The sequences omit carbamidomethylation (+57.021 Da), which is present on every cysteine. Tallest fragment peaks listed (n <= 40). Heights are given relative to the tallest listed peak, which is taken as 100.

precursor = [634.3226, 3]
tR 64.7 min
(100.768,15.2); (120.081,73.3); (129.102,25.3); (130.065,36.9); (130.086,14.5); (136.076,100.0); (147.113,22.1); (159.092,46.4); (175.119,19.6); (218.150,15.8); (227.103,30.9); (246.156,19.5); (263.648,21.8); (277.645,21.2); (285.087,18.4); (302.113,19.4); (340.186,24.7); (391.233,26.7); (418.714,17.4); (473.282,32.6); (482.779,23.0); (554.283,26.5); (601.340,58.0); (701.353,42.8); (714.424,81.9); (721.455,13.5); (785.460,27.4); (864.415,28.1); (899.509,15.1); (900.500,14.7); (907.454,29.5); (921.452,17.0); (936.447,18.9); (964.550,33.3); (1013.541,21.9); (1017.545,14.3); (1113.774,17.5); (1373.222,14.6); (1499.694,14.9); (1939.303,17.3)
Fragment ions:
- y6, 714.424
- y5, 601.340
- W immonium, 159.092
- y4, 473.282
- y7, 785.460
- y9, 1013.541
- y1, 175.119
- y2, 246.156
- b2, 302.113
- y8, 899.509
Plausible peptides: {"WDATATELNNALQNLAR": 0.99}
Modifications: none
Matched intensity: 30%
Cleavages seen: 9 of 16
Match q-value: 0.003
Organism: Mycobacterium tuberculosis
Measured neutral mass: 1899.946 Da
Residues whose order the peaks leave open: W1-D2, A3-L8, N14-L15

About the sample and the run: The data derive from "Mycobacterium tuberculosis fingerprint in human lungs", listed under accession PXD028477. Species listed for the study: Homo sapiens and Mycobacterium tuberculosis H37Rv. Sample details: material: exhaled breath condensate; extract: total protein, trypsin digest. Protease used: trypsin. MS used: Q Exactive HF-X.